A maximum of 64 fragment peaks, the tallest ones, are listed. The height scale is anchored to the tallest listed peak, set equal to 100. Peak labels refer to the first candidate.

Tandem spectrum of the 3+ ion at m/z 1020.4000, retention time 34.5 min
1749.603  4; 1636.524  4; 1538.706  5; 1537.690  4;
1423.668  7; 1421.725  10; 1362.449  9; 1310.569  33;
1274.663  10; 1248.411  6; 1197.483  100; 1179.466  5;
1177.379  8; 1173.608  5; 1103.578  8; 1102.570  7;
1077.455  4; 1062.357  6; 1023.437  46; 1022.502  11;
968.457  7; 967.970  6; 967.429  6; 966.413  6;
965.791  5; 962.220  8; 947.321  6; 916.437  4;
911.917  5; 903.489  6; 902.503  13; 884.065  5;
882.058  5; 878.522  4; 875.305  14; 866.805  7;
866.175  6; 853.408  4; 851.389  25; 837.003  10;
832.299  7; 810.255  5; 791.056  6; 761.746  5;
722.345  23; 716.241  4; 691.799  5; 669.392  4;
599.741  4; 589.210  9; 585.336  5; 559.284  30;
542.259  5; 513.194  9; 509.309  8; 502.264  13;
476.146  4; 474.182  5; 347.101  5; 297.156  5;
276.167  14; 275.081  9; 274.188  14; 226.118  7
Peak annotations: 276.167 y2 +TR | 502.264 y4 +PE | 559.284 y5 +G | 722.345 y6 +Y | 851.389 y7 +E | 966.413 y8 +D | 1023.437 y9 +G | 1197.483 y10 +C[+71.0371] | 1310.569 y11 +I | 1537.690 y13 +NL | 474.182 b4 | 589.210 b5 +D | 832.299 b8 +GGE | 947.321 b9 +D | 1062.357 b10 +D | 1177.379 b11 +D | 1248.411 b12 +A | 1362.449 b13 +N | 761.746 b14 2+ +C[+57.0215] | 1636.524 b15 +N | 1749.603 b16 +L | 875.305 b16 2+ | 542.259 y5-NH3 | 1179.466 y10-H2O | 226.118 b2-H2O | 810.255 b15-NH3 2+ | 866.805 b16-NH3 2+ | 275.081 NC[+57.0215] internal | 347.101 C[+71.0371]GD internal | 476.146 C[+71.0371]GDE internal | 1538.706 y13 13C
First choice: DKDDDGGEDDDANC[+57.0215]NLIC[+71.0371]GDEYGPETR
Estimated probability: 90%
Not ruled out: none
Modified residues: carbamidomethylation on C14 and propionamide on C18; Molecular formula: C119H179N35O56S2; Matched intensity: 66%; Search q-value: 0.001; Source protein: ATP-dependent RNA helicase A (DHX9, Q08211); Residues: 595-621; Species: Homo sapiens; Measured neutral mass: 3058.178 Da; Order taken from the database: D1-D4, G6-E8, P24-E25, T26-R27

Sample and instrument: The sample material stems from Homo sapiens. The sample: strain: HEK293T; material: cells; treatment: paclitaxel (mitotic arrest); time: mitosis; medium: DMEM with 10% fetal bovine serum; extract: anti-FLAG immunoprecipitation, in-gel digest. Digestion of the proteins employed trypsin. Run on Q Exactive HF, fragmented with HCD.